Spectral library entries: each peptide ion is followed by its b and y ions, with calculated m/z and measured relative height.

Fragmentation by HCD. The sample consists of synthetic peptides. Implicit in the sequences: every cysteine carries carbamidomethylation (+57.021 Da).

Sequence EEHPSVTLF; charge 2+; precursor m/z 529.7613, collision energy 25
166.086/100 [y1]
279.170/16 [y2]
380.218/1 [y3]
390.680/4 [b7++]
396.151/8 [b3]
447.222/7 [b8++]
580.236/1 [b5]
679.305/9 [b6]
780.352/43 [b7]
893.436/61 [b8]

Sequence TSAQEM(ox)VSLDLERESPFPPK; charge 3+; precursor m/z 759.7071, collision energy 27
147.113/11 [y1]
189.087/19 [b2]
244.166/4 [y2]
260.124/3 [b3]
341.218/37 [y3]
388.183/5 [b4]
600.325/4 [y10++]
714.380/12 [y12++]
757.896/54 [y13++]
807.430/47 [y14++]
880.948/43 [y15++]
945.469/100 [y16++]
1009.499/41 [y17++]
1045.017/44 [y18++]

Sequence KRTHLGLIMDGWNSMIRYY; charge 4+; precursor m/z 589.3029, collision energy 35
182.081/78 [y1]
262.159/5 [b4++]
285.203/3 [b2]
307.668/3 [y4++]
318.701/18 [b5++]
345.145/10 [y2]
347.211/12 [b6++]
373.189/3 [y5++]
389.222/3 [b10+++]
403.753/49 [b7++]
408.229/5 [b11+++]
416.705/2 [y6++]
460.295/46 [b8++]
470.255/5 [b12+++]
501.246/36 [y3]
523.310/9 [b4]
525.816/16 [b9++]
537.280/7 [b14+++]
583.329/31 [b10++]
611.840/88 [b11++]
614.330/100 [y4]
636.394/6 [b5]
693.415/5 [b6]
704.880/30 [b12++]
745.370/42 [y5]
761.901/16 [b13++]
805.417/9 [b14++]
806.500/9 [b7]
832.402/51 [y6]
919.584/6 [b8]
946.445/20 [y7]
1222.672/2 [b11]

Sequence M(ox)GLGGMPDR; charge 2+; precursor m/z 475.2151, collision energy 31
175.119/15 [y1]
205.064/23 [b2]
318.148/21 [b3]
387.199/19 [y3]
518.239/5 [y4]
575.261/17 [y5]
632.282/100 [y6]
745.366/17 [y7]
802.388/16 [y8]